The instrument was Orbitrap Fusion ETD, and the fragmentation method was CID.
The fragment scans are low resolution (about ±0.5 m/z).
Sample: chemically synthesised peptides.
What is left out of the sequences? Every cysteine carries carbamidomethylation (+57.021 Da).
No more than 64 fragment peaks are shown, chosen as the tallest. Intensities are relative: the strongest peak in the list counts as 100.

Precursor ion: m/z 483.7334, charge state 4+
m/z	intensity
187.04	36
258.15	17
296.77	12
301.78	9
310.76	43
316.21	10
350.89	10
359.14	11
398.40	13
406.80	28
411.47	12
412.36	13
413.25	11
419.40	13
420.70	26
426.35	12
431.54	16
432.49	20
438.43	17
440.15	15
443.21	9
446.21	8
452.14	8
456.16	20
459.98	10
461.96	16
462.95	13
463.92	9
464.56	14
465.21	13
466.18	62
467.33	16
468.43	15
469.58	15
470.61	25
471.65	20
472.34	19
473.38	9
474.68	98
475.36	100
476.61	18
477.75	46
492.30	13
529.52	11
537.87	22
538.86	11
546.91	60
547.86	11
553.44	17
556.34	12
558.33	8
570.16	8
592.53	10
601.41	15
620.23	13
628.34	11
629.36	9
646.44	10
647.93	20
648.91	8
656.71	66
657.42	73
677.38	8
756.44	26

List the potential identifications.
PHGSLQGYQTYGHFPSR
Reliability: very strong, 99%

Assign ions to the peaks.
656.71  y11 2+
546.91  y9 2+
310.76  b6 2+
420.70  b8 2+
492.30  b5
620.23  b6
359.14  y3
628.34  y10 2+
677.38  b7